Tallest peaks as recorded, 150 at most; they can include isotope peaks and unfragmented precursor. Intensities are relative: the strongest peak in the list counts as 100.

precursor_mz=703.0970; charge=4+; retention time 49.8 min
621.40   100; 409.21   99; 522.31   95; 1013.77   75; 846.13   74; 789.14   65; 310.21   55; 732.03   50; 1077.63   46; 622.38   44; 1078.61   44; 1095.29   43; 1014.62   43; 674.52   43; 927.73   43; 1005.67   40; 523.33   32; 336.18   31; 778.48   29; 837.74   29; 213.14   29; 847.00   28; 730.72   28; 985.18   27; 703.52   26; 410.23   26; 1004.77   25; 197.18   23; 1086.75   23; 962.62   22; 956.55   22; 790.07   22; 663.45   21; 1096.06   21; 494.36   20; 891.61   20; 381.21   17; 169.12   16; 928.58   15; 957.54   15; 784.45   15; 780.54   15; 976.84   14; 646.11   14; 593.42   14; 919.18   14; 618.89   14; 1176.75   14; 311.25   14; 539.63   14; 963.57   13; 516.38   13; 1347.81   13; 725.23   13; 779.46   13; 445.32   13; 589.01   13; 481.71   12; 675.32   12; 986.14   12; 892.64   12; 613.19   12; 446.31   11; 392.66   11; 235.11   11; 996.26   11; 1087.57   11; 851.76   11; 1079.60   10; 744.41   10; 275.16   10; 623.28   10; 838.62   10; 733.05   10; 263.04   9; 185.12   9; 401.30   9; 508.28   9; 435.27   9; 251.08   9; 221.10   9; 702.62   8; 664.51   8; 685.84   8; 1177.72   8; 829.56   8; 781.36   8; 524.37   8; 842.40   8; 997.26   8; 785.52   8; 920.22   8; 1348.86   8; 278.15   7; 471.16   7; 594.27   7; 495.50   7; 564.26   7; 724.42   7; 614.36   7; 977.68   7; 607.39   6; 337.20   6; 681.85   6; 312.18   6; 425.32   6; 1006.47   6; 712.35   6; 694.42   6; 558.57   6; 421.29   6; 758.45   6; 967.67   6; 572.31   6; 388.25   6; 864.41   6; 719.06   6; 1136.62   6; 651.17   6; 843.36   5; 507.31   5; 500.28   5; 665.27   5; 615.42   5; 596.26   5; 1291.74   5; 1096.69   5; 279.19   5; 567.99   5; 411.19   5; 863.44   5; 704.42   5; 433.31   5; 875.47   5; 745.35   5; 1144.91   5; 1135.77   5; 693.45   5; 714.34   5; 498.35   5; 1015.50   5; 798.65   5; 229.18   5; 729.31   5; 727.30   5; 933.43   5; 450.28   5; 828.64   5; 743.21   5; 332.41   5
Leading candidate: PDPVIVYGDYNNDGNVDALDFAGLKK
Probability correct: 0.99
Modified residues: none
Theoretical neutral mass: 2808.3606 Da
Precursor error: -0.6 ppm
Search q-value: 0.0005
Source protein: Endoglucanase A (celCCA, P17901)
Protein's organism: Ruminiclostridium cellulolyticum
Measured neutral mass: 2808.359 Da
Specificity: one end was not made by the enzyme
Fragment ions: 621.40 is b6 | 409.21 is b4 | 522.31 is b5 | 1013.77 is y19++ | 846.13 is y16++ | 789.14 is y15++ | 310.21 is b3 | 732.03 is y14++ or b13++ | 1077.63 is y10 | 622.38 is b6 13C | 1095.29 is y20++ | 674.52 is y13++ | 927.73 is y17++ | 523.33 is b5 13C | 778.48 is y7 | 213.14 is b2 | 730.72 is y20+++ | 985.18 is y18++ | 410.23 is b4 13C | 962.62 is y9 | 956.55 is b9 | 663.45 is y6 | 494.36 is a5 | 891.61 is y8 | 381.21 is a4 | 957.54 is b9 13C | 784.45 is b7 | 646.11 is y12++ | 593.42 is a6 | 1176.75 is y11 | 963.57 is y9 13C | 516.38 is y5 | 1347.81 is y13 | 779.46 is y7 13C | 445.32 is y4 | 589.01 is y11++ | 892.64 is y8 13C | 275.16 is y2 | 185.12 is a2 | 664.51 is y6 13C | 1177.72 is y11 13C | 785.52 is b7 13C | 1348.86 is y13 13C | 388.25 is y3 | 498.35 is y5-H2O

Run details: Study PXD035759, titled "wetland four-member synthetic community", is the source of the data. Conditions of this sample: organism: Ruminiclostridium cellulolyticum + Desulfovibrio vulgaris + Methanospirillum hungatei + Methanosaeta concilii; strain: H10 + Hildenborough + JF-1 + GP6; material: cells (quad-culture cell pellet); medium: modified VM medium with 10 g/L cellulose. The proteins underwent trypsin digestion. Instrument: LTQ Orbitrap Elite, HCD. Fragments were measured at unit resolution, so match them within 0.5 m/z.